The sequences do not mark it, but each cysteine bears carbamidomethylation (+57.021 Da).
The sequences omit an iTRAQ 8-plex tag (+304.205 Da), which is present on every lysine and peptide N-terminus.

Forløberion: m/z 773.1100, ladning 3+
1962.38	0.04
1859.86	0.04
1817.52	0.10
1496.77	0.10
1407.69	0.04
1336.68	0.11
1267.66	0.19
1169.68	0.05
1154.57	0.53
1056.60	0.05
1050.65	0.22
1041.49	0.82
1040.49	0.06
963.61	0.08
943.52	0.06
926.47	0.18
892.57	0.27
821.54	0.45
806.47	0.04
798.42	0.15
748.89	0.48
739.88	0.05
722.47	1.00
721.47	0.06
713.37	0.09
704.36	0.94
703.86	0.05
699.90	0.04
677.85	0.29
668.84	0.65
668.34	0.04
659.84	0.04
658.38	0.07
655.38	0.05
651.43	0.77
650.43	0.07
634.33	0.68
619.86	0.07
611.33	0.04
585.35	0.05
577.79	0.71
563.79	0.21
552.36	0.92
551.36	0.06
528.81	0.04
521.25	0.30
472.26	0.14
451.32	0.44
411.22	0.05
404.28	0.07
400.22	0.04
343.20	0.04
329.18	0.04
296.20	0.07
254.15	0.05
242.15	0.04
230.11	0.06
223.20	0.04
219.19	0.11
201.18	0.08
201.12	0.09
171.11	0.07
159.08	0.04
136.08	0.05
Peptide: VNS[+79.9663]AGLDILSAAVAVTK
Reliability: very high
Mass error: +7.2 ppm
Intensity explained: 52%
Backbone bonds with an ion: 12 of 16
Precursor neutral mass: 2316.308 Da
What each peak is:
159.08	int. SA
171.11	int. GL
201.12	int. LS
230.11	int. SAA
242.15	int. AGL
329.18	int. SAAV
343.20	int. LSAA
404.28	b1+
451.32	y1+
552.36	y2+
651.43	y3+
658.38	b4-H3PO4+
722.47	y4+
821.54	y5+
892.57	y6+
926.47	b6+
943.52	b7-H3PO4+
963.61	y7+
1041.49	b7+
1050.65	y8+
1056.60	b8-H3PO4+
1154.57	b8+
1169.68	b9-H3PO4+
1267.66	b9+
1336.68	b10-H2O+
1496.77	b12+

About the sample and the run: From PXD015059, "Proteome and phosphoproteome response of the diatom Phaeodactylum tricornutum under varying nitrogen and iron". Organism: Phaeodactylum tricornutum. Experimental condition: material: cells; fraction: fraction 1. MS used: LTQ Orbitrap Velos.